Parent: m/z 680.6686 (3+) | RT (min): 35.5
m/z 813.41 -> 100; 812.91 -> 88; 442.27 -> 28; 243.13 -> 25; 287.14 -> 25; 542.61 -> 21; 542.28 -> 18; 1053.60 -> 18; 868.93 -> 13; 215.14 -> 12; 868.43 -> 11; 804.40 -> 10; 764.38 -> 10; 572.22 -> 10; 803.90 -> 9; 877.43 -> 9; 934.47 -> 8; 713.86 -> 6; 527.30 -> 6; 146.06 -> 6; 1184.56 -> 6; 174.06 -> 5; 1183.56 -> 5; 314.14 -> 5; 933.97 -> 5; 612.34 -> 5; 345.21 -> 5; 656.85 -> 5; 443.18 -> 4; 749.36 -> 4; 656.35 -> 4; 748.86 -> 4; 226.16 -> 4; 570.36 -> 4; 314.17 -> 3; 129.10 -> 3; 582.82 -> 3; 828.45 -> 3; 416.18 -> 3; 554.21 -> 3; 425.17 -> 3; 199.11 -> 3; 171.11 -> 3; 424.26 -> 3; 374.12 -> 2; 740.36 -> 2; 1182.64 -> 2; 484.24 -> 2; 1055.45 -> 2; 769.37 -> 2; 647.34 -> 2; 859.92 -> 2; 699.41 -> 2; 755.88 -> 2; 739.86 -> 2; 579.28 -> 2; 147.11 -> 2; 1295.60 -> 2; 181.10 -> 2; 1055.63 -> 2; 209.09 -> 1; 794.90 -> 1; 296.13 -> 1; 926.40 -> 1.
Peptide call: (+42.01)-MLEPTDEEPKEEKPPTK 0.99
Modified residues: acetylation on the N-terminus
Molecular formula: C88H142N20O33S
Calculated monoisotopic mass: 2038.9769 Da
Precursor mass error: +3.5 ppm
Stretches of unproven order: P9-K10, P15-T16
Assigned peaks: 813.41 (y(14)^2 isotope) | 812.91 (y(14)^2) | 442.27 (y(4)) | 243.13 (int. LE) | 287.14 (b(2)) | 542.61 (y(14)^3 isotope) | 542.28 (y(14)^3) | 1053.60 (y(9)) | 868.93 (y(15)-H2O^2 isotope) | 215.14 (int. LE-CO) | 868.43 (y(15)-H2O^2) | 804.40 (y(14)-H2O^2 isotope) | 764.38 (y(13)^2) | 572.22 (int. PTDEE) | 803.90 (y(14)-H2O^2) | 877.43 (y(15)^2) | 934.47 (y(16)^2 isotope) | 713.86 (y(12)^2) | 527.30 (y(9)^2) | 146.06 (a(1)) | 174.06 (b(1)) | 314.14 (int. PTD) | 933.97 (y(16)^2) | 612.34 (int. PKEEK) | 345.21 (y(3)) | 656.85 (y(11)^2 isotope) | 443.18 (int. EPTD) | 656.35 (y(11)^2) | 226.16 (int. PK) | 570.36 (y(5)) | 129.10 (y(1)-H2O) | 582.82 (y(10)-H2O^2) | 828.45 (y(7)) | 416.18 (b(3)) | 199.11 (int. PT) | 171.11 (int. PT-CO) | 424.26 (y(4)-H2O) | 374.12 (int. DEE) | 1182.64 (y(10)) | 484.24 (int. EEPK) | 647.34 (y(11)-H2O^2) | 699.41 (y(6)) | 755.88 (y(13)-NH3^2) | 147.11 (y(1)) | 181.10 (int. PT-H2O) | 296.13 (int. PTD-H2O)

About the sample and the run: The sample under study is from Homo sapiens. The spectra were recorded with HCD fragmentation.